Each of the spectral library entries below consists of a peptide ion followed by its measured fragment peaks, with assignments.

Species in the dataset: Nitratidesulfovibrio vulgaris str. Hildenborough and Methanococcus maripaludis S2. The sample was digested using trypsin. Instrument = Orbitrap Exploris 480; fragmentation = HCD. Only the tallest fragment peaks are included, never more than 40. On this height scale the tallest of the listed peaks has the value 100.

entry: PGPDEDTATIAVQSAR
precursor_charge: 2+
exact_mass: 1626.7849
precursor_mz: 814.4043
x: [127.09, 155.08, 175.12, 213.09, 270.11, 321.16, 333.19, 342.13, 367.16, 399.15, 457.16, 461.25, 496.21, 514.18, 560.32, 593.22, 611.23, 631.35, 694.27, 712.28, 728.36, 737.36, 744.44, 756.87, 765.88, 783.32, 805.40, 845.49, 866.35, 884.36, 916.52, 971.50, 979.44, 1017.57, 1068.49, 1132.60, 1261.64, 1376.67, 1473.72, 1530.74]
abundance: [10, 25, 13, 15, 18, 9, 18, 16, 63, 12, 24, 36, 31, 12, 31, 10, 56, 88, 11, 13, 14, 64, 49, 11, 27, 12, 41, 91, 12, 10, 77, 20, 10, 100, 10, 82, 60, 23, 10, 18]
annotation: ["a2", "b2", "y1", "internal PD", "internal GPD", null, "y3", "internal PDE", "b4", "internal GPDE", "internal PDED", "y4", "b5", null, "y5", "b6-18", "b6", "y6", "b7-18", "b7", "y14-18^2+", "y14^2+", "y7", "y15-18^2+", "y15^2+", "b8", "precursor-18^2+", "y8", "b9-18", "b9", "y9", null, "b10-18", "y10", "b11", "y11", "y12", "y13", "y14", "y15"]
Confidence in the match: firm, 99%